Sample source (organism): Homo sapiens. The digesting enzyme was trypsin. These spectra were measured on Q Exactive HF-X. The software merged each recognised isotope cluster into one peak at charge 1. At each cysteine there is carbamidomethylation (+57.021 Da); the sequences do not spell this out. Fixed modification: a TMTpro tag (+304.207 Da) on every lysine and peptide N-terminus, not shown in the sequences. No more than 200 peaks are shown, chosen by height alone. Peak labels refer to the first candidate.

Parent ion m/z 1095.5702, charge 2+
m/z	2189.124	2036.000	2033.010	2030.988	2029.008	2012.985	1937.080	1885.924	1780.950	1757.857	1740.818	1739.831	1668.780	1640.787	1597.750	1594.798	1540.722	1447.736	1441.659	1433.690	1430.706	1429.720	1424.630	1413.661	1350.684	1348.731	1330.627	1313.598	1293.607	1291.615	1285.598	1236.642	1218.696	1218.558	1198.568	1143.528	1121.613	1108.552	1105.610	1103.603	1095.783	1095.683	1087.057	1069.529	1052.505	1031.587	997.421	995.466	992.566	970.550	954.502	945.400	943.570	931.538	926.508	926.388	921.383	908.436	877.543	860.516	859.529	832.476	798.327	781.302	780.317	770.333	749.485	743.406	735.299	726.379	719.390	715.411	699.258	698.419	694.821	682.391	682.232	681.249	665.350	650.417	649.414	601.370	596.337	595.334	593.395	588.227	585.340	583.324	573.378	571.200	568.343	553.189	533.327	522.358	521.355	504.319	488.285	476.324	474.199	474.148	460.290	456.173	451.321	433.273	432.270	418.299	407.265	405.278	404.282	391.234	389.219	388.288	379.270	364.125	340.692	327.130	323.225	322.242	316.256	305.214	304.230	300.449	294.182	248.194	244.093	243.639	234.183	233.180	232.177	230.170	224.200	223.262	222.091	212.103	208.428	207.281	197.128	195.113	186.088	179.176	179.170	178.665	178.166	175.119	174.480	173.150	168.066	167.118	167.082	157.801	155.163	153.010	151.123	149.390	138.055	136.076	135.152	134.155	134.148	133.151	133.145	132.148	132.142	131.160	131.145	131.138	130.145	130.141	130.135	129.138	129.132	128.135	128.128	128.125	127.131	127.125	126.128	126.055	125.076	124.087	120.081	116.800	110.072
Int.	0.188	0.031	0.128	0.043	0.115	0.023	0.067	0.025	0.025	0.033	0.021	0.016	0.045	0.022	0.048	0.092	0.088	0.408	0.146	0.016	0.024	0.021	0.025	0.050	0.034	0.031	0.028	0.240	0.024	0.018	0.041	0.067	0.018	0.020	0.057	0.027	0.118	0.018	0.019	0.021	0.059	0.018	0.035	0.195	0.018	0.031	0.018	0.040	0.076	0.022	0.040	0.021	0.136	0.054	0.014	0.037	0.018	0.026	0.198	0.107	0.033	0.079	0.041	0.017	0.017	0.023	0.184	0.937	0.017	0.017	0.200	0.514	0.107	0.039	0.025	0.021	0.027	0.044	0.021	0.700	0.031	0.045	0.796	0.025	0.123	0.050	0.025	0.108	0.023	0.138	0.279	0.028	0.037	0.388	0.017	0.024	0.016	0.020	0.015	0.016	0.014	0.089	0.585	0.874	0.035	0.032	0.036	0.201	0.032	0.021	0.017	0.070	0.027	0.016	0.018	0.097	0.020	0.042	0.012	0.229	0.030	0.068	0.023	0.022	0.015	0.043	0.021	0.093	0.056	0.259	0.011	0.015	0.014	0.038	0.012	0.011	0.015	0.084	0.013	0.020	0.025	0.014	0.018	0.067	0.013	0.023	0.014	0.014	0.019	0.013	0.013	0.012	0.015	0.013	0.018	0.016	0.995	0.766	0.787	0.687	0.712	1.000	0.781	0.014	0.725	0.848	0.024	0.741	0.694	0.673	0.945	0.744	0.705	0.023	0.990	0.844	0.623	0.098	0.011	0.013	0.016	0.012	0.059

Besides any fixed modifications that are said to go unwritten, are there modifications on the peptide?
No, none to report.

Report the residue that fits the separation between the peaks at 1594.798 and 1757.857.
Taking the difference yields 163.059, in agreement with tyrosine (Y), residue mass 163.063.

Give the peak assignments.
y1 +K = 451.321, y2 +A = 522.358, y3 +A = 593.395, y4 +G = 650.417, y5 +V = 749.485, y6 +Q = 877.543, y7 +D = 992.566, y8 +E = 1121.613, y9 +D = 1236.642, y10 +N = 1350.684, y11 +P = 1447.736, y12 +F = 1594.798, y13 +Y = 1757.857, b1 +Q = 433.273, b2 +Y = 596.337, b3 +F = 743.406, b5 +PN = 954.502, b6 +D = 1069.529, b7 +E = 1198.568, b8 +D = 1313.598, b9 +Q = 1441.659, b10 +V = 1540.722, b11 +G = 1597.750, b12 +A = 1668.780, b13 +A = 1739.831, y6-NH3 = 860.516, y8-H2O = 1103.603, y11-H2O = 1429.720, y11-NH3 = 1430.706, b3-NH3 = 726.379, b6-NH3 = 1052.505, b9-NH3 = 1424.630, a1 = 405.278, a2 = 568.343, a3 = 715.411, a5 = 926.508, a8 = 1285.598, a9 = 1413.661, a12 = 1640.787, prec-NH3++ = 1087.057, PN internal = 212.103, DQ internal = 244.093, PND internal = 327.130, PNDE internal = 456.173, NDED internal = 474.148, FPND internal = 474.199, PNDED internal = 571.200, PNDEDQ internal = 699.258, imm F = 120.081, imm Y = 136.076, tag ion = 305.214, tag reporter = 126.128, tag reporter = 127.125, tag reporter = 127.131, tag reporter = 128.125, tag reporter = 128.128, tag reporter = 128.135, tag reporter = 129.132, tag reporter = 129.138, tag reporter = 130.135, tag reporter = 130.141, tag reporter = 130.145, tag reporter = 131.138, tag reporter = 131.145, tag reporter = 132.142, tag reporter = 132.148, tag reporter = 133.145, tag reporter = 133.151, tag reporter = 134.148, tag reporter = 134.155, tag reporter = 135.152

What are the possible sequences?
QYFPNDEDQVGAAK
Chance of being right: 99%

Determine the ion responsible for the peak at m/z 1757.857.
The peak at m/z 1757.857 is assigned to y13, which represents the last 13 residues (YFPNDEDQVGAAK), charge 1+.

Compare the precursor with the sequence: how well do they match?
That is an error of +0.4 ppm, since the calculated m/z is 1095.5698.

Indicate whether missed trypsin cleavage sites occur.
Count: 0.

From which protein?
Prolyl 4-hydroxylase subunit alpha-1 (P4HA1, P13674), residues 119 to 132.